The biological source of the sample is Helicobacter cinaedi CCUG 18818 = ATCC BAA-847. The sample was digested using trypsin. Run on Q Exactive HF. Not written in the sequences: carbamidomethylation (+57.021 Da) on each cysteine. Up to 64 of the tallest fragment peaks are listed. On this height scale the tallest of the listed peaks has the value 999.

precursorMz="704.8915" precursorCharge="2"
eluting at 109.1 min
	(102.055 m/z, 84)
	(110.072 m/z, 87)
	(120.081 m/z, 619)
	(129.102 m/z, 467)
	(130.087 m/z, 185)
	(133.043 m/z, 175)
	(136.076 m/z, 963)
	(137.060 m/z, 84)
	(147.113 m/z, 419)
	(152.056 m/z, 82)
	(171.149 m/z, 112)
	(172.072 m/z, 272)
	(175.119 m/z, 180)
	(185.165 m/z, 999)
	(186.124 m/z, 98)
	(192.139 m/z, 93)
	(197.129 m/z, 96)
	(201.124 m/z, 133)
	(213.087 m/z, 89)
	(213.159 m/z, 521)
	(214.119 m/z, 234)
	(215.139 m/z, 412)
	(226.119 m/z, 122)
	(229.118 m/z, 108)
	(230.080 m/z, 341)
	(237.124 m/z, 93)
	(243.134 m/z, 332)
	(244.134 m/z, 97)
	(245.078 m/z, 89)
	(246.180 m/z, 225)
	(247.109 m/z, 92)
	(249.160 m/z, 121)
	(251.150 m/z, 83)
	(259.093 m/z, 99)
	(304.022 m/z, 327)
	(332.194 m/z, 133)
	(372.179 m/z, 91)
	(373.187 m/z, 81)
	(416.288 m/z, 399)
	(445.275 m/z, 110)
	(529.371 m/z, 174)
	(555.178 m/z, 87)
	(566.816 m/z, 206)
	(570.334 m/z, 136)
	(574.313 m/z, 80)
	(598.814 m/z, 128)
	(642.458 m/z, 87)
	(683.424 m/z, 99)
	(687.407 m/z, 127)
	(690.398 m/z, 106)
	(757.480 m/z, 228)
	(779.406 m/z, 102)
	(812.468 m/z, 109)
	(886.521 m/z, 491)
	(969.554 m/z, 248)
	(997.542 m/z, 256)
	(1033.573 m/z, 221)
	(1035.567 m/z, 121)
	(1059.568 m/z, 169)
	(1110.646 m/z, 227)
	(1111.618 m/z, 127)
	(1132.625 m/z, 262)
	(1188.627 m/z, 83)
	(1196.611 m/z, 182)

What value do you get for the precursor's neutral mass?
M = (m/z − 1.00728) × 2 = 1407.768 Da.

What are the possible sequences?
VLYM(ox)EDLIGIVK (almost certain, 99%)

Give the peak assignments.
102.06 [imm(E)], 129.10 [y1-H2O], 130.09 [y1-NH3], 136.08 [imm(Y)], 147.11 [y1], 185.17 [a2], 213.16 [b2], 246.18 [y2], 416.29 [y4], 529.37 [y5], 555.18 [int YM(ox)ED], 566.82 [y10-CH4SO 2+], 598.81 [y10 2+], 642.46 [y6], 757.48 [y7], 886.52 [y8], 969.55 [y9-CH4SO], 1033.57 [y9], 1132.63 [y10-CH4SO], 1196.61 [y10]

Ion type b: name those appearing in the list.
b2.

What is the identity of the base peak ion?
What appears at m/z 185.165 is a2, namely the first 2 residues (VL), charge 1+, minus CO.

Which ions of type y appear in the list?
y1, y2, y4, y5, y6, y7, y8, y9 and y10.